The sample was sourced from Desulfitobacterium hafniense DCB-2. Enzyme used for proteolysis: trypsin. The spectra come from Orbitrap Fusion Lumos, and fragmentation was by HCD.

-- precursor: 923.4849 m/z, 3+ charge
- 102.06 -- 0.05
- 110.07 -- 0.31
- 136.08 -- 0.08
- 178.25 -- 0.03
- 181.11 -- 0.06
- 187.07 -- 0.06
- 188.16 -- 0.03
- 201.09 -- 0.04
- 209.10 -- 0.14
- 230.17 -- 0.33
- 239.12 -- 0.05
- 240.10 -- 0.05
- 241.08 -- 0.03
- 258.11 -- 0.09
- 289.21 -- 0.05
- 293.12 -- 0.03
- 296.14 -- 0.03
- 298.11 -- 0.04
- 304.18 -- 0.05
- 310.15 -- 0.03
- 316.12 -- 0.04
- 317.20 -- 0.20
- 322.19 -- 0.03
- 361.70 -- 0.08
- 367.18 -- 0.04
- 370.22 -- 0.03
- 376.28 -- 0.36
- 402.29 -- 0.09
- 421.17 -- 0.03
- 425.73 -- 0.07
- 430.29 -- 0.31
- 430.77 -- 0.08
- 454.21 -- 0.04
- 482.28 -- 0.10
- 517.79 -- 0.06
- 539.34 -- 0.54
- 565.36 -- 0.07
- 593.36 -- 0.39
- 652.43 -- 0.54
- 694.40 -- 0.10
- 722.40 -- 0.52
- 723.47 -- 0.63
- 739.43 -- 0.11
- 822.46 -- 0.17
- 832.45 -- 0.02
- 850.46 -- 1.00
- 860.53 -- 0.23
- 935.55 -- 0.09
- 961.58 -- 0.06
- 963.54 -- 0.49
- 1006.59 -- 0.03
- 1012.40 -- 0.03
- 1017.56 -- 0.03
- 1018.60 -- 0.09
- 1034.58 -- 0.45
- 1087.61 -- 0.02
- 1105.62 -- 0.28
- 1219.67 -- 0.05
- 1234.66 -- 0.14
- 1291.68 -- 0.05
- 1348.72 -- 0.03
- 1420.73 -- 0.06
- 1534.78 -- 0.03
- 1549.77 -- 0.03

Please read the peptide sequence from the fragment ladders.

With a charge of 3+, the precursor at m/z 923.4849 amounts to 2767.433 Da as a neutral molecule.

y ions: C-terminus first, starting mass water plus a proton (19.018):
y1 376.28: +357.26 = K(+229.16)
y2 539.34: +163.06 = Y
y3 652.43: +113.09 = L/I
y4 723.47: +71.04 = A
y5 860.53: +137.06 = H
y6 961.58: +101.05 = T
y7 1018.60: +57.02 = G
y9 1219.67: +201.07 = a gap that could be N + S
y10 1348.72: +129.05 = E
y 1534.78: +186.06 = a gap that could be W, or A + D, or E + G
Interval from the last y ion to the full peptide (MH+): 1233.66 = a stretch of undetermined residues

The b series is read from the N-terminus and starts from a proton (1.007):
b1 317.20: +316.19 = S with the terminal +229.16
b2 430.29: +113.09 = L/I
b3 593.36: +163.07 = Y
b4 722.40: +129.04 = E
b5 850.46: +128.06 = Q
b6 963.54: +113.08 = L/I
b7 1034.58: +71.04 = A
b8 1105.62: +71.04 = A
b9 1234.66: +129.04 = E
b10 1291.68: +57.02 = G
b11 1420.73: +129.05 = E
b12 1549.77: +129.04 = E

These steps get as far as (+229.16)-SLYEQLAAEGEE{201.07}GTHALYK(+229.16), leaving the gaps open. Leu and Ile weigh the same, so both are written L.

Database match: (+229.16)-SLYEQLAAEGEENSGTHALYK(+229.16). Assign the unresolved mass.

201.07 Da is NS, whose residues add up to 201.075.
Whole peptide: calculated 2767.407 Da, measured 2767.433.

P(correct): 99%
Peak labels: [(102.06, "Imm-E"), (110.07, "Imm-H"), (136.08, "Imm-Y"), (181.11, "HA-CO internal"), (187.07, "EG internal"), (201.09, "AE internal"), (209.10, "HA internal"), (230.17, "tag ion"), (239.12, "TH internal"), (240.10, "EQ-H2O internal"), (258.11, "EQ internal"), (289.21, "a1"), (293.12, "YE internal"), (296.14, "GTH internal"), (298.11, "EGE-H2O internal"), (310.15, "THA internal"), (316.12, "EGE internal"), (317.20, "b1"), (322.19, "HAL internal"), (367.18, "GTHA internal"), (376.28, "y1"), (402.29, "a2"), (421.17, "YEQ internal"), (430.29, "b2"), (430.77, "y5++"), (539.34, "y2"), (565.36, "a3"), (593.36, "b3"), (652.43, "y3"), (694.40, "a4"), (722.40, "b4"), (723.47, "y4"), (822.46, "a5"), (832.45, "b5-H2O"), (850.46, "b5"), (860.53, "y5"), (935.55, "a6"), (961.58, "y6"), (963.54, "b6"), (1006.59, "a7"), (1017.56, "b7-NH3"), (1018.60, "y7"), (1034.58, "b7"), (1087.61, "b8-H2O"), (1105.62, "b8"), (1219.67, "y9"), (1234.66, "b9"), (1291.68, "b10"), (1348.72, "y10"), (1420.73, "b11"), (1534.78, "y12"), (1549.77, "b12")]